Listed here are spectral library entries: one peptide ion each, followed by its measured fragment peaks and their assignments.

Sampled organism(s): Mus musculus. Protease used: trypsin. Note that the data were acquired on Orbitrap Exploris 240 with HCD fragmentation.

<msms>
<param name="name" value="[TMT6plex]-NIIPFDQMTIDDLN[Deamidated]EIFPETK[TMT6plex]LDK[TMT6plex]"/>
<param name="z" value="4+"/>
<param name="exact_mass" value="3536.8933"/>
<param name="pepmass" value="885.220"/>
<MZ>120.0789 187.1411 215.1355 217.1300 230.1661 244.0888 245.0727 245.1243 344.1392 344.2072 358.1550 360.1495 376.2695 377.1757 429.2955 457.2896 488.2055 491.2946 531.8414 542.3777 570.3718 604.3776 644.8868 702.2780 718.4190 774.9597 814.4884 839.4803 896.9926 913.5034 929.5129 953.5356 1057.5691 1062.6731 1068.5576 1131.6453 1188.6055 1271.6447 1288.7642 1435.8351</MZ>
<rel_int>3 5 3 4 11 5 7 4 5 7 4 14 15 7 5 31 16 4 7 5 100 4 38 5 23 14 11 13 18 5 20 4 13 4 4 3 4 4 21 5</rel_int>
<label>"immonium F" "internal-TI-CO" "internal-TI" "internal-PF-CO" "whole tag" "internal-DQ" "internal-N[Deamidated]E" "internal-PF" "internal-IDD" "b1" "internal-LN[Deamidated]E" "internal-PFD" "y1" "" "a2" "b2" "internal-PFDQ" "y2" "y5^2+" "a3" "b3" "y3" "y7^2+" "" "y8^2+" "y9^2+" "b5" "y10^2+" "y11^2+" "internal-PETK[TMT6plex]LD" "b6" "y12^2+" "b7" "y5" "y14^2+" "" "b8" "b9-H2O" "y7" "y8"</label>
</msms>
Chance of being right: 98%

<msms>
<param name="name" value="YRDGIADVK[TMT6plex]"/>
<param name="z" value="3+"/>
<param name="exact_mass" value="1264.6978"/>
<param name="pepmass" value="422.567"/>
<MZ>110.0698 122.0696 136.0738 141.0639 175.1163 187.0686 187.1050 188.1570 218.1257 230.1665 248.1767 289.1537 303.1407 320.1664 324.6717 357.1465 361.2141 375.2668 376.2701 435.1917 464.2177 473.3225 475.1861 475.3369 492.2122 509.2388 553.8655 554.3646 555.8685 572.3505 577.3001 590.3618 605.2946 648.3363 661.3973 676.3300 719.3707 791.3547 948.5974 950.5962</MZ>
<rel_int>20 8 12 4 7 4 16 4 4 53 22 16 9 4 6 5 5 4 100 7 7 7 5 31 30 4 10 17 10 4 39 22 23 13 5 8 11 32 4 4</rel_int>
<label>"" "" "immonium Y" "" "" "internal-AD" "" "" "" "whole tag" "" "" "b2-NH3" "b2" "" "" "" "" "y1" "b3" "a4" "" "b4-NH3" "y2" "b4" "" "" "" "" "y3-H2O" "a5" "y3" "b5" "a6" "y4" "b6" "" "b7" "" ""</label>
</msms>
Chance of being right: 99%